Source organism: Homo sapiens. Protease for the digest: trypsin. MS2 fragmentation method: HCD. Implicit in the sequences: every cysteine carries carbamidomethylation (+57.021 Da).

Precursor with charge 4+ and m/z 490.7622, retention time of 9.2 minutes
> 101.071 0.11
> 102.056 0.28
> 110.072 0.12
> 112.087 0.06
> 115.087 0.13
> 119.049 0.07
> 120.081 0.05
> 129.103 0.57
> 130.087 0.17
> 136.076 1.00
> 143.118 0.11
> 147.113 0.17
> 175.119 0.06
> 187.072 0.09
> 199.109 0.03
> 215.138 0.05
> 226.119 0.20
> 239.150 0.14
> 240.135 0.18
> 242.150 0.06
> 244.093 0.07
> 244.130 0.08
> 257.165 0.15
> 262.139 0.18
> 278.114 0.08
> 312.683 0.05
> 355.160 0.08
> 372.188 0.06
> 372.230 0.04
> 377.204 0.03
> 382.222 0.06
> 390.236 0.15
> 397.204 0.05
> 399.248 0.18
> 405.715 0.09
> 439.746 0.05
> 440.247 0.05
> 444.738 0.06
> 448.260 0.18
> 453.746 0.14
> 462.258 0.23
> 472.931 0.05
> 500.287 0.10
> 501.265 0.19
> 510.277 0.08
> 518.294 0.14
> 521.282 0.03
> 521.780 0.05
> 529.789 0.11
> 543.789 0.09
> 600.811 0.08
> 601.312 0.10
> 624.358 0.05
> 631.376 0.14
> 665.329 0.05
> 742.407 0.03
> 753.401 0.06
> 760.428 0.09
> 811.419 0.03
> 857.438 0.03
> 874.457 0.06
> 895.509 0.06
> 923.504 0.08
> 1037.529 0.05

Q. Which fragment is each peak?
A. 101.071 -> immonium Q, 102.056 -> immonium E, 112.087 -> immonium R-NH3, 129.103 -> y1-H2O, 130.087 -> y1-NH3, 136.076 -> immonium Y, 147.113 -> y1, 187.072 -> int(EG), 226.119 -> int(PQ), 242.150 -> int(LQ), 244.093 -> int(NE), 244.130 -> y2-H2O, 262.139 -> y2, 278.114 -> int(YN), 312.683 -> b5^2+, 355.160 -> int(PQE), 372.188 -> int(QKD), 377.204 -> b6^2+, 382.222 -> b3-NH3, 390.236 -> y3, 397.204 -> b7-NH3^2+, 399.248 -> b3, 405.715 -> b7^2+, 453.746 -> b8-NH3^2+, 462.258 -> b8^2+, 500.287 -> y4-H2O, 501.265 -> y4-NH3, 518.294 -> y4, 543.789 -> b9^2+, 600.811 -> b10^2+, 601.312 -> b10^2+ iso1, 624.358 -> b5, 631.376 -> y5, 665.329 -> b11^2+, 742.407 -> y6-H2O, 753.401 -> b6, 760.428 -> y6, 857.438 -> y7-NH3, 874.457 -> y7, 895.509 -> a8, 923.504 -> b8, 1037.529 -> y8

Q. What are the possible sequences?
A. RKNPQEGLYNELQKDK [confident, 99%]

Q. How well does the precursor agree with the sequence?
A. Calculated m/z 490.7616 implies an error of +1.2 ppm.

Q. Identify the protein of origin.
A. T-cell surface glycoprotein CD3 zeta chain (CD247, P20963), residues 103 to 118.